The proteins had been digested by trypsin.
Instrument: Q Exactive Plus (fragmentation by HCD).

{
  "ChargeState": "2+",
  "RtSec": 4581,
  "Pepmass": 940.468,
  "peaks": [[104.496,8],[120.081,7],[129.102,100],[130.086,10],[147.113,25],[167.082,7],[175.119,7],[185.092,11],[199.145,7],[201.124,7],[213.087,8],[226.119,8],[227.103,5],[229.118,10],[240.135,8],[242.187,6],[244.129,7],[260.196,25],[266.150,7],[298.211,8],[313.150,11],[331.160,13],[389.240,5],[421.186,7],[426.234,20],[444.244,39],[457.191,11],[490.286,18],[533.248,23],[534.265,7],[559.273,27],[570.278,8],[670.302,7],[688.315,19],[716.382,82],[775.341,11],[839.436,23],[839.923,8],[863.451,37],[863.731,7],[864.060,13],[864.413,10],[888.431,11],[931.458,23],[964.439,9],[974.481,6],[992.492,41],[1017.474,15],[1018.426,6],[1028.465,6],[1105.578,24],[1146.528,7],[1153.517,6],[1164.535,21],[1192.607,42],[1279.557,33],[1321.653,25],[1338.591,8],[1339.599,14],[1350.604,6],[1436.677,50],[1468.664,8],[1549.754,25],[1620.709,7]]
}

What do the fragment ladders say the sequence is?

From precursor m/z 940.468 and charge 2+, the neutral mass comes to 1878.921 Da.

Starting from water plus a proton (19.018), the y series reads from the C-terminus:
y1 147.113: +128.095 = K
y2 260.196: +113.083 = L/I
y3 389.240: +129.044 = E
y4 490.286: +101.046 = T
y6 716.382: +226.096 = possibly E + P (order not shown)
y7 863.451: +147.069 = F
y8 992.492: +129.041 = E
y9 1105.578: +113.086 = L/I
y10 1192.607: +87.029 = S
y11 1321.653: +129.046 = E
y12 1436.677: +115.024 = D
y13 1549.754: +113.077 = L/I
Delta (MH+ - last y): 330.17 = a stretch that the mass alone does not identify

b series, N-terminal residue first, counted from a proton (1.007):
b(n) 331.160: +330.153 = a stretch that the mass alone does not identify
b(n) 444.244: +113.084 = L/I
b(n) 559.273: +115.029 = D
b(n) 688.315: +129.042 = E
b(n) 775.341: +87.026 = S
b(n) 888.431: +113.090 = L/I
b(n) 1017.474: +129.043 = E
b(n) 1164.535: +147.061 = F

These singly charged ions give only part of the sequence: <330.153>LDESLEF<226.096>TELK. Each L may be isoleucine.

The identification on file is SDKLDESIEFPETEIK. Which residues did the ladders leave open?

SDK accounts for the 330.153 gap (calc. 330.154).
PE accounts for the 226.096 gap (calc. 226.095).
The peptide's calculated mass is 1878.910 Da.

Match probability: 90%
Peaks accounted for:
y1: 147.113
y2: 260.196
y3: 389.240
y4: 490.286
y6: 716.382
y7: 863.451
y8: 992.492
y9: 1105.578
y10: 1192.607
y11: 1321.653
y12: 1436.677
y13: 1549.754
y14(2+): 839.436
b3: 331.160
b4: 444.244
b5: 559.273
b6: 688.315
b7: 775.341
b8: 888.431
b9: 1017.474
b10: 1164.535
y1-18: 129.102
y1-17: 130.086
y2-18: 242.187
y8-18: 974.481
b3-18: 313.150
b4-18: 426.234
b6-18: 670.302
b10-18: 1146.528
precursor-18(2+): 931.458
internal-SI: 201.124
internal-PE: 227.103
internal-LD: 229.118
internal-DK: 244.129
internal-PETE: 457.191
internal-PETEI: 570.278
imm. F: 120.081